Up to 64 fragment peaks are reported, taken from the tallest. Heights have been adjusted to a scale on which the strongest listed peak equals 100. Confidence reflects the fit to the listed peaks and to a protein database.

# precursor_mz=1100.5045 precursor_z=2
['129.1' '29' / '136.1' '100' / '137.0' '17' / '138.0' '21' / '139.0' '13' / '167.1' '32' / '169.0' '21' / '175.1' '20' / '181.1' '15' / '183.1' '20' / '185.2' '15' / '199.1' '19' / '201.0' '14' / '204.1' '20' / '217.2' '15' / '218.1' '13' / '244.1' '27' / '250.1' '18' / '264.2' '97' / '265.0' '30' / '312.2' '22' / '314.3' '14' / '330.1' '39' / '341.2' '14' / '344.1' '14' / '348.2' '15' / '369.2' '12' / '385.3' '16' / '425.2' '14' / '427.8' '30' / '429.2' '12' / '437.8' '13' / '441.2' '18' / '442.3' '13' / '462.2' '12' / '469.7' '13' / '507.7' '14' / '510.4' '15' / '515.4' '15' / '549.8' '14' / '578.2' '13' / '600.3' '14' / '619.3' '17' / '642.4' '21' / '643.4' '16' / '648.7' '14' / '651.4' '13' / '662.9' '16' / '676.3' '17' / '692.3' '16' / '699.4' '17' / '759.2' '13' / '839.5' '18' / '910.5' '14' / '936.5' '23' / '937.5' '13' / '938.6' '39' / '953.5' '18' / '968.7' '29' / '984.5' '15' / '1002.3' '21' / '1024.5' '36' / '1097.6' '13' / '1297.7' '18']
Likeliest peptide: S(+79.97)PPPTVDESADNAFHLGPLR (0.80); else SPPPT(+79.97)VDESADNAFHLGPLR (0.15)
From protein: DDB1- and CUL4-associated factor 5 (Dcaf5, Q80T85)
Fragment matches for the first candidate: y1 = 175.1, y3 = 385.3, y4 = 442.3, y6 = 692.3, y7 = 839.5, y8 = 910.5, y9 = 1024.5, y12 = 1297.7, y18++ = 968.7, b2 = 265.0, y4-NH3 = 425.2, b2-H3PO4 = 167.1, b3-H3PO4 = 264.2, b3-H2O = 344.1, b4-H2O = 441.2, b5-H3PO4 = 462.2, b7-H3PO4 = 676.3

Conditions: Sample from Mus musculus. The peptides were measured on Orbitrap Fusion Lumos. MS2 resolution: low (0.5 m/z tolerance).